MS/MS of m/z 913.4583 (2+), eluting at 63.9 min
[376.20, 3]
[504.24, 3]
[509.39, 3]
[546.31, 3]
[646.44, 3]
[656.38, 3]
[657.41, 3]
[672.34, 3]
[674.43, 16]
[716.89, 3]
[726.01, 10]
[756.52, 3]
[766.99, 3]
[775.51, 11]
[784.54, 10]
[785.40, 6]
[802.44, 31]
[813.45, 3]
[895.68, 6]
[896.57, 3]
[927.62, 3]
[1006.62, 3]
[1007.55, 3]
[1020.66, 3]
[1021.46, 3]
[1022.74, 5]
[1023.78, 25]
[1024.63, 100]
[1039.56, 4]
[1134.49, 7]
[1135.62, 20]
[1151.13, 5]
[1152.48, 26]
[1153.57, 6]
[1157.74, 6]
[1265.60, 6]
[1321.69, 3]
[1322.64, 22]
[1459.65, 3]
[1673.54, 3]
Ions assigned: 1024.63 [y9]; 802.44 [b7]; 1152.48 [y10]; 1322.64 [y12]; 1135.62 [y10-NH3]; 674.43 [b6]; 775.51 [y14²⁺]; 784.54 [b7-H2O]; 726.01 [y13²⁺]; 1134.49 [y10-H2O]; 1153.57 [y10+i]; 1265.60 [y11]; 716.89 [y13-H2O²⁺]; 376.20 [b3]; 504.24 [b4]; 813.45 [y7]; 756.52 [y6]; 657.41 [b6-NH3]; 656.38 [b6-H2O]; 1007.55 [y9-NH3]; 1006.62 [y9-H2O]; 646.44 [a6]; 1459.65 [b13]
Top hit: FEVQGLQPNGEEMTLK[Label:13C(6)] - 0.99
Modifications: a heavy SILAC label on K16 | Molecular formula: C73[13C]6H126N20O27S | Theoretical neutral mass: 1824.9023 Da | Explained intensity: 77% | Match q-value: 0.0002 | Organism: Mus musculus | Precursor neutral mass: 1824.902 Da

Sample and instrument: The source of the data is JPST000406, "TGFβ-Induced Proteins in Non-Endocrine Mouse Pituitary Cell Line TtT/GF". The biological source of the sample is Mus musculus. Recorded for this sample: strain: TtT/GF; material: cultured cells; silac mix: vehicle (light) and SB431542 TGFβ receptor I inhibitor (heavy); fraction: fraction 3. The sample was digested using trypsin. Instrument for these spectra: LTQ Orbitrap. Fragment tolerance: 0.5 m/z.